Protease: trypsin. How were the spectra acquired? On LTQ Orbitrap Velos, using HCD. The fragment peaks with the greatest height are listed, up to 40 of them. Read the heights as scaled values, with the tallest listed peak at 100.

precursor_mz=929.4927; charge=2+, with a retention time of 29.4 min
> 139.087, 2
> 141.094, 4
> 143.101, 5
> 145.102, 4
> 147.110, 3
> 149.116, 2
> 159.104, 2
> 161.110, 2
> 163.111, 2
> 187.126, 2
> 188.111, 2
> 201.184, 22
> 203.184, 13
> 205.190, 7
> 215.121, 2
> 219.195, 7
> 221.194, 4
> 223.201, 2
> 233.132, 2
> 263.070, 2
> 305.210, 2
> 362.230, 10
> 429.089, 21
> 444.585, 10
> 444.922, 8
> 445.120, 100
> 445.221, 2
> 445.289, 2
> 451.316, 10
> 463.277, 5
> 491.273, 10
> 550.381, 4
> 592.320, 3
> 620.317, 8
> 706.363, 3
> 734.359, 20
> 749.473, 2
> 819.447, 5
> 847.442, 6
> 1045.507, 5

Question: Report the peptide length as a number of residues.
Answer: A total of 11 residues.

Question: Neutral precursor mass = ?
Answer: 1856.971 Da; that is (m/z − 1.00728) times 2.

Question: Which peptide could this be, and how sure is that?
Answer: (itraq8)-GEENLM(ox)DAQVK(itraq8)
Match probability: 99%
Lower-ranked matches: none

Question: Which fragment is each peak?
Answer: whole tag 305.210 | b_1 362.230 | y_1 451.316 | a_2 463.277 | b_2 491.273 | y_2 550.381 | a_3 592.320 | b_3 620.317 | a_4 706.363 | b_4 734.359 | y_4 749.473 | a_5 819.447 | b_5 847.442 | b_7-64 1045.507

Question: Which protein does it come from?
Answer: T-complex protein 1 subunit theta (Cct8, D4ACB8, Rattus norvegicus), residues 271 to 281.

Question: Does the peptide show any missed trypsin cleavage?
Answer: The peptide contains none.

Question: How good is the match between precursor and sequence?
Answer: The deviation from the calculated m/z of 929.4954 is -3.0 ppm.

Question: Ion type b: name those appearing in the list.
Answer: b1, b2, b3, b4 and b5.